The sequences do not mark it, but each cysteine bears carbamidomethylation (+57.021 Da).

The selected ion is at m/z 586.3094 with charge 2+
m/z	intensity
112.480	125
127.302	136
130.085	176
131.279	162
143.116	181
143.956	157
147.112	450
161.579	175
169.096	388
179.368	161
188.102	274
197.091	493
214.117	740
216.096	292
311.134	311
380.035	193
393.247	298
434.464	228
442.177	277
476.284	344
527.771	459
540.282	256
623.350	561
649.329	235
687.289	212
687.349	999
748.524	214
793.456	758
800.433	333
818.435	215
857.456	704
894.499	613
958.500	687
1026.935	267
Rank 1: VNTGIFM[Oxidation]FVK 99%
Chemical formula: C55H86N12O14S
Precursor error: -5.5 ppm
Backbone bonds with an ion: 7 of 9
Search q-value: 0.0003
From protein: Uncharacterized protein (Fjoh_4600, A5FB20)
Location: 125-134
Order not shown by the fragments: V1-N2, F8-V9
Matched peaks: 130.085 is y1-NH3, 147.112 is y1, 188.102 is internal-NT-CO, 197.091 is b2-NH3, 214.117 is b2, 216.096 is internal-NT, 393.247 is y3, 442.177 is internal-FM[Oxidation]F, 476.284 is y4-CH4SO, 527.771 is y9-H2O++, 540.282 is y4, 623.350 is y5-CH4SO, 687.349 is y5, 793.456 is y7-CH4SO, 800.433 is y6, 857.456 is y7, 894.499 is y8-CH4SO, 958.500 is y8

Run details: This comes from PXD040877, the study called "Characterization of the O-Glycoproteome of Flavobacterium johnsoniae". The biological source of the sample is Flavobacterium johnsoniae UW101. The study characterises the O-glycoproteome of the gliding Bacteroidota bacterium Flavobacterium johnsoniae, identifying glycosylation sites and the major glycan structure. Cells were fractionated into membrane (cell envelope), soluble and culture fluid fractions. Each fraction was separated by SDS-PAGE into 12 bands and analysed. Experimental condition: strain: UW101; material: soluble fraction; extract: SDS-PAGE gel bands, trypsin digest. Proteolytic enzyme: trypsin. Which instrument? Orbitrap Fusion Lumos.